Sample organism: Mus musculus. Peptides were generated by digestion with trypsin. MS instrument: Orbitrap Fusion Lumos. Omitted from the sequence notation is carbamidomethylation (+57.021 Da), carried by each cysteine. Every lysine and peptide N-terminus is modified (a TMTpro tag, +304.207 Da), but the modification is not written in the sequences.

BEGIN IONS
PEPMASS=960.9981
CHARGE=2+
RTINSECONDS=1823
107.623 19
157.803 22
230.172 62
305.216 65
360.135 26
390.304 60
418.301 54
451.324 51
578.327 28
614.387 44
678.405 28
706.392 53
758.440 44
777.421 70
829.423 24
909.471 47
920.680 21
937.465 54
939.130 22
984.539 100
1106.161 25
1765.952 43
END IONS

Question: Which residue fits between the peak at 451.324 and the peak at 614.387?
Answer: A gap of 163.063 fits tyrosine (Y), residue mass 163.063.

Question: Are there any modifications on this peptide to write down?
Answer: No modification to report.

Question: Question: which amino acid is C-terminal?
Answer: Lysine, i.e. K.

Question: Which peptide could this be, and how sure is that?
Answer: LCQACPEGSYK (confidence 0.99)

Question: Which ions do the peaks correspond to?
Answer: 305.216 is intact tag, 360.135 is int(CQA), 390.304 is a1, 418.301 is b1, 451.324 is y1, 578.327 is b2, 614.387 is y2, 678.405 is a3, 706.392 is b3, 758.440 is y4, 777.421 is b4, 909.471 is a5, 937.465 is b5, 984.539 is y6

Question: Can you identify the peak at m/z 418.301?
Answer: That's b1 at m/z 418.301, in other words the first residue (L), charge 1+.